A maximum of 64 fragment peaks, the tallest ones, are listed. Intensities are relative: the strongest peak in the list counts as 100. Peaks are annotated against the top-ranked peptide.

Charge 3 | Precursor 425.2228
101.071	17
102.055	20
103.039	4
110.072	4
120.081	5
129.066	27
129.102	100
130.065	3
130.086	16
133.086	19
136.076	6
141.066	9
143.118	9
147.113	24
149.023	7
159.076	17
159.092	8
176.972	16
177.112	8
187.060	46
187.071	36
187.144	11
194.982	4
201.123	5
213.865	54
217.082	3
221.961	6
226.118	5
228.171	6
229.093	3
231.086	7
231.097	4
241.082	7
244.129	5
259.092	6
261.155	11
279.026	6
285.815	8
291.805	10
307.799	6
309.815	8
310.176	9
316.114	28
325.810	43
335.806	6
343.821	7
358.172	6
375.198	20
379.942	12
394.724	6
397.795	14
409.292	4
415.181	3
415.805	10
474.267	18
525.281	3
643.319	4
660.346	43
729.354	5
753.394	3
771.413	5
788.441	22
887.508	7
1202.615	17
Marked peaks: 147.113 y1; 261.155 y2; 375.198 y3; 474.267 y4; 660.346 y5; 788.441 y6; 394.724 y6++; 887.508 y7; 1202.615 y10; 129.066 b2; 129.102 y1-H2O; 130.086 y1-NH3; 244.129 y2-NH3; 358.172 y3-NH3; 643.319 y5-NH3; 771.413 y6-NH3; 101.071 a2; 316.114 int. GEE; 415.181 int. GEEV; 102.055 imm E; 159.092 imm W
Match: AGEEVKWVNNK (near certain)
Mods: none
Calculated mass: 1272.6463 Da
Share of listed intensity explained: 47%
Backbone bonds with an ion: 9 of 10
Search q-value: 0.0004
Protein match: Plastocyanin (petE, P21697)
Position in protein: 53-63
Taxon: Synechocystis sp.
Residues whose order the peaks leave open: none

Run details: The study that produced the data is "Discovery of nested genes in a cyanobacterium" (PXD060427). Organism of origin: Synechocystis sp. PCC 6803. The protease used was trypsin. The instrument was Q Exactive HF. Note that fragments of known charge are reported as if singly charged.